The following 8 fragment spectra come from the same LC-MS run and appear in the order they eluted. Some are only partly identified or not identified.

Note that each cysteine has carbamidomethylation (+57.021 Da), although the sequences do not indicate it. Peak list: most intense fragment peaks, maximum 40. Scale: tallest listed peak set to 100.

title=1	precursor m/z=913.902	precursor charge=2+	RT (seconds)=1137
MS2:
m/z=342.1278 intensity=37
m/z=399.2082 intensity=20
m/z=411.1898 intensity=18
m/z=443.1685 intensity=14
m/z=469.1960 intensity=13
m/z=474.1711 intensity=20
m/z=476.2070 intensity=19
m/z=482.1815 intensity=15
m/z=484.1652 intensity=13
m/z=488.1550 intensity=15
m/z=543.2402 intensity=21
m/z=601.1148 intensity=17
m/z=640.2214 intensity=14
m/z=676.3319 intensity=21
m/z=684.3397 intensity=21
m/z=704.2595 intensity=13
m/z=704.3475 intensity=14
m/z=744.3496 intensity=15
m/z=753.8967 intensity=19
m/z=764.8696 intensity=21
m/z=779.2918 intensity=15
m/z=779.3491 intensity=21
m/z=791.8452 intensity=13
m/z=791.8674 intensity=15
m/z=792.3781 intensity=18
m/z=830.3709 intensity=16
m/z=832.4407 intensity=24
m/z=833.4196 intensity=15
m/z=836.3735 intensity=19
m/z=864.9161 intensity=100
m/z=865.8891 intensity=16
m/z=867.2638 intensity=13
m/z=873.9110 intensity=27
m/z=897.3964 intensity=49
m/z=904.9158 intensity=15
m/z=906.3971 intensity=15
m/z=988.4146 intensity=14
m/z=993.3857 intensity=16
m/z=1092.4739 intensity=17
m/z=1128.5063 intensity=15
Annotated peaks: p-H3PO4 2+ (864.9161) | b9-H3PO4 (897.3964) | b3 (342.1278) | y8 (832.4407) | p-H2O 2+ (904.9158) | b16-H3PO4 2+ (791.8674) | b5-H2O (482.1815) | b4 (443.1685) | y15-H2O 2+ (791.8452)
Hits:
* PEDTGAEKS(ph)PTTSADLK, probability 0.65
* something else, probability 0.35
Measured neutral mass: 1825.789 Da

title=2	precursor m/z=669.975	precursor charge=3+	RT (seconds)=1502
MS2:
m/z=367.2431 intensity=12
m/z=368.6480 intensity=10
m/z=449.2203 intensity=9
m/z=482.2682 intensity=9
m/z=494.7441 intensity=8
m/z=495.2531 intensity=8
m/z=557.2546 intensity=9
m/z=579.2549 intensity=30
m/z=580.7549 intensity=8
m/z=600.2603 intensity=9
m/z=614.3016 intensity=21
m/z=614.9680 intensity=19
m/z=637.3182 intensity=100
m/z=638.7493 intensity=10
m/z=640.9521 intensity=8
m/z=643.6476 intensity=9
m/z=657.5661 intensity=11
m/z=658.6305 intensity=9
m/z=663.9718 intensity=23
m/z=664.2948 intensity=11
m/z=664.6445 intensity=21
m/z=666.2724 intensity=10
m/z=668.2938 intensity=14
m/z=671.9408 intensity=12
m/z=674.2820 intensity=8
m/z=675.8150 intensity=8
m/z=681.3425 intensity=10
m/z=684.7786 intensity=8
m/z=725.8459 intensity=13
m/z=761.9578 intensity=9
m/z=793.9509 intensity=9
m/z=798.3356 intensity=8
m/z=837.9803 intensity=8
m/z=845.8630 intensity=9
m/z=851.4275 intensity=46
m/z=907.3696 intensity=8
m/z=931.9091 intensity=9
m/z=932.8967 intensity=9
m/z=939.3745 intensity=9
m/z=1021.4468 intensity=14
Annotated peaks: p-H3PO4 3+ (637.3182) | y9 (851.4275) | b10 2+ (579.2549) | p-H2O 3+ (663.9718) | y7-NH3 (614.3016) | b3 (367.2431) | p-NH3 3+ (664.2948) | b6 2+ (368.6480) | b4 (482.2682) | b8 (907.3696) | y10 2+ (494.7441)
Hits:
* PIRDS(ph)SGNLHGYVAEGGAK, probability 0.35
* PIRDSS(ph)GNLHGYVAEGGAK, probability 0.25
* something else, probability 0.40
Measured neutral mass: 2006.903 Da

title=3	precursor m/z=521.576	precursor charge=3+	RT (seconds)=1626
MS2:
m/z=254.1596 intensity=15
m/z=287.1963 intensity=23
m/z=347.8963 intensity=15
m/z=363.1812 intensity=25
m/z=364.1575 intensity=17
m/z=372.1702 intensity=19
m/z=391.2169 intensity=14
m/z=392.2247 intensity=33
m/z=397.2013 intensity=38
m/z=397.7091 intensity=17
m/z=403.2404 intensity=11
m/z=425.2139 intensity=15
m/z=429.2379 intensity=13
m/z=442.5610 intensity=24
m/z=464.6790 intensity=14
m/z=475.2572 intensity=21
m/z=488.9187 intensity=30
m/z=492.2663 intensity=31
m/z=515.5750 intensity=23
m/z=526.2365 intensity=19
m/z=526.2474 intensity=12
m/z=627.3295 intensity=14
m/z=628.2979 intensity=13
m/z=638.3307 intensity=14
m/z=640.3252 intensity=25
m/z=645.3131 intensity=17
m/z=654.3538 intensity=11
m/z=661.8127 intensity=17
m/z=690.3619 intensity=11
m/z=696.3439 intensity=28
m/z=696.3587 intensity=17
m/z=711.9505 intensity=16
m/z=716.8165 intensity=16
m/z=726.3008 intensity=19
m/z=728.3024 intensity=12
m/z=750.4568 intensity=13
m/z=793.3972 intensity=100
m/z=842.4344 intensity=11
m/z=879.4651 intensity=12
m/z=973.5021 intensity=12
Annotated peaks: y7 (793.3972) | y7 2+ (397.2013) | b4 (492.2663) | p-H3PO4 3+ (488.9187) | y6 (696.3439) | y3 (363.1812) | p-H2O 3+ (515.5750) | b2 (254.1596) | b3 (391.2169) | y4 (526.2474)
Hits:
* RPHTPT(ph)PGIYMGR, probability 0.90
* RPHT(ph)PTPGIYMGR, probability 0.10
Calculated mass: 1561.7225 Da; Share of listed intensity explained: 39%; Backbone bonds with an ion: 7 of 12; Measured neutral mass: 1561.706 Da; Order not fixed by the main ion series: R1-P2, P5-T6, G8-I9, M11-R13

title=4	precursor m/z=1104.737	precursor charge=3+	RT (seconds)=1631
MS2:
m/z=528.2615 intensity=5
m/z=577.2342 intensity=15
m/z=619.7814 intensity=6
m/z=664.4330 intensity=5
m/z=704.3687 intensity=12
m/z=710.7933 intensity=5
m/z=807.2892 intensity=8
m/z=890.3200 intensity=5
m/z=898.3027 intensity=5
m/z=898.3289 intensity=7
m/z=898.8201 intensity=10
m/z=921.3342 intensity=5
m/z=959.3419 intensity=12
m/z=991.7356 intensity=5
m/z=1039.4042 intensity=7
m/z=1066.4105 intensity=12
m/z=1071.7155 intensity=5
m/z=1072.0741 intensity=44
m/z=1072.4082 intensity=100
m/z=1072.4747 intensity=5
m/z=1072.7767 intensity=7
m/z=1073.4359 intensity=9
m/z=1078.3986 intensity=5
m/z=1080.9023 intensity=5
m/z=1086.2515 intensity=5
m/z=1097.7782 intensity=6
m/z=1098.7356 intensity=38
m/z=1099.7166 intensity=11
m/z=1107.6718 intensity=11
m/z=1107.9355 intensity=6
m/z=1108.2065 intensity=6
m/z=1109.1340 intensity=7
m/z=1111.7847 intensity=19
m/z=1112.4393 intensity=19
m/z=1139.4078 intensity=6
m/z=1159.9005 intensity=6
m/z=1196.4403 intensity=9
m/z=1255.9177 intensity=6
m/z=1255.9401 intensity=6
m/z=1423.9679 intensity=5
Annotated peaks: b18-NH3 2+ (1072.4082) | p-H3PO4 3+ (1072.0741) | p-H2O 3+ (1098.7356) | b16 2+ (959.3419) | b7-H3PO4 (704.3687) | y7 (807.2892) | y16 2+ (898.3289) | b11-H3PO4 2+ (619.7814) | y21 2+ (1255.9401) | b9 2+ (528.2615) | b18 2+ (1080.9023)
Hits:
* HVTLPSS(ph)PRS(ph)NT(ph)PMGDKDDDDDDDADEK, probability 0.35
* HVTLPS(ph)SPRS(ph)NT(ph)PMGDKDDDDDDDADEK, probability 0.05
* HVT(ph)LPSSPRS(ph)NT(ph)PMGDKDDDDDDDADEK, probability 0.05
* something else, probability 0.55
Measured neutral mass: 3311.189 Da

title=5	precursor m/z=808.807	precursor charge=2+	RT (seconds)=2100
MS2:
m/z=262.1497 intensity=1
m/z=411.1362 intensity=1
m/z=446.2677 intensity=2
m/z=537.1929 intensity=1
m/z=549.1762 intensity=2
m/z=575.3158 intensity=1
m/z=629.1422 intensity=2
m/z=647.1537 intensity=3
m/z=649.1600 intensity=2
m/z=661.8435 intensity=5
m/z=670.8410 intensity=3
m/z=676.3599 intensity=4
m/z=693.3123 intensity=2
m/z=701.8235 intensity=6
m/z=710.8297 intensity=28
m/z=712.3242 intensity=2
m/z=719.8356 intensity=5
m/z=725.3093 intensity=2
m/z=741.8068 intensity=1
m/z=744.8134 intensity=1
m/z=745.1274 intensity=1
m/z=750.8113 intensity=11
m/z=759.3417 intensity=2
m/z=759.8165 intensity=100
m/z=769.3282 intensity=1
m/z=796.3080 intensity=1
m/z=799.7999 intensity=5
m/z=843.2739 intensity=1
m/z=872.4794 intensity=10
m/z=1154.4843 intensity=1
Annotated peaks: p-H3PO4 2+ (759.8165) | y8 (872.4794) | p-H2O 2+ (799.7999) | y6 (676.3599) | b5-H3PO4 (647.1537) | y12 2+ (725.3093) | y4 (446.2677) | y5 (575.3158) | b5 (745.1274) | y2 (262.1497) | b9-H3PO4 2+ (537.1929) | b3 (411.1362) | b7-H3PO4 (843.2739)
Hits:
* S(ph)RSS(ph)S(ph)PVTELASR, probability 0.70
* S(ph)RS(ph)SS(ph)PVTELASR, probability 0.15
* SRS(ph)S(ph)S(ph)PVTELASR, probability 0.10
Measured neutral mass: 1615.599 Da

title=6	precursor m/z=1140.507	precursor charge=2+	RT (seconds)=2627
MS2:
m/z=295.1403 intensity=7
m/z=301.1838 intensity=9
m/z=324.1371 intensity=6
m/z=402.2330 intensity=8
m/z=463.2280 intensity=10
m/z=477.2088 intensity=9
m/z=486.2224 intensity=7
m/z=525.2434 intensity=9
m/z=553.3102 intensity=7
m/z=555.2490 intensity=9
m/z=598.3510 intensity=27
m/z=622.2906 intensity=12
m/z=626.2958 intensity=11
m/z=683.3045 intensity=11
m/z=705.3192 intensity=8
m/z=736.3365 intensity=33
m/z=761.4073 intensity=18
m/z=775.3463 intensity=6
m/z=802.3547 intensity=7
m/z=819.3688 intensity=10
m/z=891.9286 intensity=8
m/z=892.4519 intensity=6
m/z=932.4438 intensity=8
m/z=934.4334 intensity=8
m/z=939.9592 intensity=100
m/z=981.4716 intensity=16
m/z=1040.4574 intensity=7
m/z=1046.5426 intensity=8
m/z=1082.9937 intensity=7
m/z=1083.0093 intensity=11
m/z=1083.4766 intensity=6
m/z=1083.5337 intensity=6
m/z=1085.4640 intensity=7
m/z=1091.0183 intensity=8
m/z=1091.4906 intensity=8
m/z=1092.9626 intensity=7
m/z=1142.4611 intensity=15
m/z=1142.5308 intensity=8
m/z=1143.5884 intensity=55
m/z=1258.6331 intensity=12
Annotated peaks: y19 2+ (939.9592) | y11 (1143.5884) | y6 (598.3510) | y7 (761.4073) | y20-H3PO4 2+ (981.4716) | b7-H3PO4 (626.2958) | b8-H3PO4 (683.3045) | b6-H3PO4 (555.2490) | y3 (301.1838) | y4 (402.2330) | y9-NH3 (932.4438) | y10 (1046.5426) | y8 (892.4519)
Hits:
* GYT(ph)PPGAGNQNPPGMYPVTGPK, probability 0.98
Calculated mass: 2279.0082 Da; Share of listed intensity explained: 54%; Backbone bonds with an ion: 8 of 21; Measured neutral mass: 2278.999 Da; Specificity: one end was not made by the enzyme; Order not fixed by the main ion series: G1-T3, P4-N11, P13-G14, P17-V18, G20-K22

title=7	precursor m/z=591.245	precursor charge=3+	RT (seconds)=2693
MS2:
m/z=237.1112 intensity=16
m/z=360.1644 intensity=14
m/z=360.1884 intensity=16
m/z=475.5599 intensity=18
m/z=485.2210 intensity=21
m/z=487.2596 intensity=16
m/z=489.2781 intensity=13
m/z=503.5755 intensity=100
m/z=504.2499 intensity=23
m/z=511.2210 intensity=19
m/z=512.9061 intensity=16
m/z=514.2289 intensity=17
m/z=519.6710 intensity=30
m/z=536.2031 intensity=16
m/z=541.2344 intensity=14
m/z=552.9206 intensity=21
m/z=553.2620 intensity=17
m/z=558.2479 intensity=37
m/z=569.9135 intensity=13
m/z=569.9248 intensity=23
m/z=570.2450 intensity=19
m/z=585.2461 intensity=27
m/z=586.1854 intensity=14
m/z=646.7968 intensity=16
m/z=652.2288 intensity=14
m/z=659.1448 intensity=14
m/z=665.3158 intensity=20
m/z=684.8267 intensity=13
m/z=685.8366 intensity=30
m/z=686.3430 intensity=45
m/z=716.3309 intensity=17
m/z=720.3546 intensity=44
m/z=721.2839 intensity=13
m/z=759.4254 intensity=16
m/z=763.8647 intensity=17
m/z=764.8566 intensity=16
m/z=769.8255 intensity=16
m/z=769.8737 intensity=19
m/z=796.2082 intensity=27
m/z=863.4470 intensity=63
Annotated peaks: y7 (863.4470) | y11 2+ isotope (686.3430) | y12-H3PO4 2+ (720.3546) | b8 2+ (519.6710) | y11 2+ (685.8366) | p-H2O 3+ (585.2461) | b6 (796.2082) | p-CH4SO 3+ isotope (570.2450) | y13-H3PO4 2+ (763.8647) | b9-H3PO4 2+ (536.2031) | b5 (659.1448) | p-CH4SO 3+ (569.9135)
Hits:
* M(ox)SS(ph)PCHIEMILTEK, probability 0.90
* M(ox)S(ph)SPCHIEMILTEK, probability 0.05
Calculated mass: 1770.7392 Da; Share of listed intensity explained: 38%; Backbone bonds with an ion: 5 of 13; Measured neutral mass: 1770.713 Da; Specificity: one end was not made by the enzyme; Order not fixed by the main ion series: M1-S3, P4-C5, M9-K14

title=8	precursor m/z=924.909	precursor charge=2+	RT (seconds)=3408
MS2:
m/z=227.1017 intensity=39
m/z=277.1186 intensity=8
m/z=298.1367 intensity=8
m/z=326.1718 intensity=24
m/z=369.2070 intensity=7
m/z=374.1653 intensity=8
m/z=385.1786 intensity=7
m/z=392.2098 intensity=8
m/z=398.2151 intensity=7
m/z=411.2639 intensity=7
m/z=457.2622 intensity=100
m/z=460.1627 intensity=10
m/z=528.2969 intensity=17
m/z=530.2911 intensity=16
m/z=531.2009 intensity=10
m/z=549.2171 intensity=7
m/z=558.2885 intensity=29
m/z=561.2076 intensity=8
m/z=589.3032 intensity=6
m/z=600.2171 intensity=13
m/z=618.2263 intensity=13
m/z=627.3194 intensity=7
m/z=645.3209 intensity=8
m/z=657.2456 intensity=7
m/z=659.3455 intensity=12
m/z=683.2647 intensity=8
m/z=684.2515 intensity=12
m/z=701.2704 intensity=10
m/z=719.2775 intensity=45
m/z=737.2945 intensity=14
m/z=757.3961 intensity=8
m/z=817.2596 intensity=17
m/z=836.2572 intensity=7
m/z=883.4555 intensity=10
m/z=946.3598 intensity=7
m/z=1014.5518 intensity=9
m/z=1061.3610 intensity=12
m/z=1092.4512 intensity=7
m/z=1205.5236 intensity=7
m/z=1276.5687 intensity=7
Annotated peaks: y4 (457.2622) | int(PEFLA) (558.2885) | int(PEV) (326.1718) | b7-H2O (817.2596) | y5 (528.2969) | b7-H3PO4 (737.2945) | b9 (1061.3610) | y9 (1014.5518)
Hits:
* TSTFCGT(ph)PEFLAPEVL, probability 0.45
* TS(ph)TFCGTPEFLAPEVL, probability 0.20
* TST(ph)FCGTPEFLAPEVL, probability 0.15
* something else, probability 0.20
Measured neutral mass: 1847.803 Da

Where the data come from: Species of origin: Homo sapiens. The digest was prepared with trypsin. Instrument for these spectra: autoflex.